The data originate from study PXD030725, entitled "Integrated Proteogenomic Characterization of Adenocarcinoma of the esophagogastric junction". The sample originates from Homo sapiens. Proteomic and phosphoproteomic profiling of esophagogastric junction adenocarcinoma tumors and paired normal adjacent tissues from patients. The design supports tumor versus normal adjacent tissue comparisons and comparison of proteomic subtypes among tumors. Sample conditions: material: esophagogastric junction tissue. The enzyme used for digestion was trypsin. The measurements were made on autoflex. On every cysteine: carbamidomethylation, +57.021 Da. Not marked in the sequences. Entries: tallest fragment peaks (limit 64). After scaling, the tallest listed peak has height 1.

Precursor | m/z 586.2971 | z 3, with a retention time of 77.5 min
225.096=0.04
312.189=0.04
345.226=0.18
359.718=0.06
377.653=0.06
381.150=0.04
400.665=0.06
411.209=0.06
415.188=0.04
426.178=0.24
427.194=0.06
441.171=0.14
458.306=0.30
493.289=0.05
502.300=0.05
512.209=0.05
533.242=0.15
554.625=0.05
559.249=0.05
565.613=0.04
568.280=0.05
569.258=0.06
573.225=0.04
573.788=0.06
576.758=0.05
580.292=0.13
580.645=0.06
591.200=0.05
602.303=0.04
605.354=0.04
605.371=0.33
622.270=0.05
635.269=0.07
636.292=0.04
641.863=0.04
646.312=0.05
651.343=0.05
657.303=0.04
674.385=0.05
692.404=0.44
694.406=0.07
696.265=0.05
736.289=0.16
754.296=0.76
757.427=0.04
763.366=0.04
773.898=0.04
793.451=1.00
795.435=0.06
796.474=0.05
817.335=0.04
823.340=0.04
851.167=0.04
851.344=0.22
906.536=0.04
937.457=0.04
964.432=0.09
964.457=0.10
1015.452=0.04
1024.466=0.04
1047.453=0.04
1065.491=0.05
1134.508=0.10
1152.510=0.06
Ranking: {"DTSHPTDPLTSFLGLR": "almost certain"}
PTMs: none | Molecular formula: C77H121N21O26 | Calculated monoisotopic mass: 1755.8792 Da | Precursor mass error: -5.5 ppm | Bonds covered: 8 of 15 | Protein's organism: Homo sapiens
Assigned peaks:
225.096=0.04 (int(SH))
312.189=0.04 (int(PLT))
345.226=0.18 (y3)
359.718=0.06 (?)
377.653=0.06 (b7++)
381.150=0.04 (?)
400.665=0.06 (?)
411.209=0.06 (?)
415.188=0.04 (?)
426.178=0.24 (b8++)
427.194=0.06 (?)
441.171=0.14 (b4)
458.306=0.30 (y4)
493.289=0.05 (y9-H2O++)
502.300=0.05 (y9++)
512.209=0.05 (?)
533.242=0.15 (b10++)
554.625=0.05 (?)
559.249=0.05 (?)
565.613=0.04 (?)
568.280=0.05 (?)
569.258=0.06 (?)
573.225=0.04 (?)
573.788=0.06 (?)
576.758=0.05 (b11++)
580.292=0.13 (precursor-H2O+++)
580.645=0.06 (?)
591.200=0.05 (?)
602.303=0.04 (?)
605.354=0.04 (?)
605.371=0.33 (y5)
622.270=0.05 (?)
635.269=0.07 (?)
636.292=0.04 (?)
641.863=0.04 (?)
646.312=0.05 (?)
651.343=0.05 (?)
657.303=0.04 (?)
674.385=0.05 (?)
692.404=0.44 (y6)
694.406=0.07 (?)
696.265=0.05 (?)
736.289=0.16 (b7-H2O)
754.296=0.76 (b7)
757.427=0.04 (?)
763.366=0.04 (?)
773.898=0.04 (?)
793.451=1.00 (y7)
795.435=0.06 (?)
796.474=0.05 (?)
817.335=0.04 (?)
823.340=0.04 (?)
851.167=0.04 (?)
851.344=0.22 (b8)
906.536=0.04 (y8)
937.457=0.04 (?)
964.432=0.09 (b9)
964.457=0.10 (?)
1015.452=0.04 (?)
1024.466=0.04 (?)
1047.453=0.04 (?)
1065.491=0.05 (b10)
1134.508=0.10 (b11-H2O)
1152.510=0.06 (b11)